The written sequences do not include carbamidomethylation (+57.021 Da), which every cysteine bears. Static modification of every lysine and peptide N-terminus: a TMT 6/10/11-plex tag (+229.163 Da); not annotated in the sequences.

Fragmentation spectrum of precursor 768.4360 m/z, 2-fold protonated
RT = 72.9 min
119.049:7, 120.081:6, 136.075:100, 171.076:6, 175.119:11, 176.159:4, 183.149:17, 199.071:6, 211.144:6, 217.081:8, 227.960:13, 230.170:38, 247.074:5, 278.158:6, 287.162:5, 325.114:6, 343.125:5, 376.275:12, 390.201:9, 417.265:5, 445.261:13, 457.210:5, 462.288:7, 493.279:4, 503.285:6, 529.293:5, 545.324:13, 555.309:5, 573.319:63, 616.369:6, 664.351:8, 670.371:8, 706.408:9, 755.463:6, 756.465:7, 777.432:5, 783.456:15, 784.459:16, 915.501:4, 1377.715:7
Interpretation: CLLVDGSWK
Confidence: 90%
Mods: only the fixed ones
Monoisotopic mass: 1534.8583 Da
Precursor error: -0.6 ppm
Annotated peaks:
* 230.17 = cleaved tag
* 376.28 = y_1
* 390.20 = b_1
* 503.29 = b_2
* 545.32 = y_2-NH3
* 616.37 = b_3
* 706.41 = y_4

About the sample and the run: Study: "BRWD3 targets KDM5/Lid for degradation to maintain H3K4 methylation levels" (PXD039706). Sampled organism(s): Drosophila melanogaster. Sample conditions: material: embryos; time: 18-24 h after egg laying; extract: anti-HA immunoprecipitation; mixed conditions: BRWD3-HA IP and Oregon-R control IP, 3 replicates each. The proteins were cleaved with trypsin. Fragment spectra were generated by HCD and measured on Orbitrap Fusion.